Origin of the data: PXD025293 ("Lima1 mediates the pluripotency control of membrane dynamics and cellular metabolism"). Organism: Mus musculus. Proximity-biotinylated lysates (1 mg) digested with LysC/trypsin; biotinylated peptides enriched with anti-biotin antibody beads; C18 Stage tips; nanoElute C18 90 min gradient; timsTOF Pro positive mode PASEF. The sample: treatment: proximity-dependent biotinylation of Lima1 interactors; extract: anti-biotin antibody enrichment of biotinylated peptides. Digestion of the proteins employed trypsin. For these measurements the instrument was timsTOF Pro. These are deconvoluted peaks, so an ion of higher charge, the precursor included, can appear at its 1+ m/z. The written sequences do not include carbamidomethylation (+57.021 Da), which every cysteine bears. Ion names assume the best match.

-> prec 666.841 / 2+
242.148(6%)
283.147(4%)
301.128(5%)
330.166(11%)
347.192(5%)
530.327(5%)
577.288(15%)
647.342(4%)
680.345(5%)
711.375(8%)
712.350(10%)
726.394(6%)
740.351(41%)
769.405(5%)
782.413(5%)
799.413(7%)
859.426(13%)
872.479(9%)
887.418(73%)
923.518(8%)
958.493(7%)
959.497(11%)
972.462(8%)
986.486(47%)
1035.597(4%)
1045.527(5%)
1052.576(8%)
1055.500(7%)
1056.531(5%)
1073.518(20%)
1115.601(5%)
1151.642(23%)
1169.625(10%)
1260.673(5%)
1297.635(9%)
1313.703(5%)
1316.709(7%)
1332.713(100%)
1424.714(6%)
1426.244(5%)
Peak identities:
y2-18: 242.148
y3-17: 330.166
y3: 347.192
b4: 577.288
a5: 712.350
b5: 740.351
a6: 859.426
b6: 887.418
a7: 958.493
b7: 986.486
a8: 1045.527
b8-18: 1055.500
b8: 1073.518
Leading candidate: SRFWYFVSQL
Chance of being right: 99%
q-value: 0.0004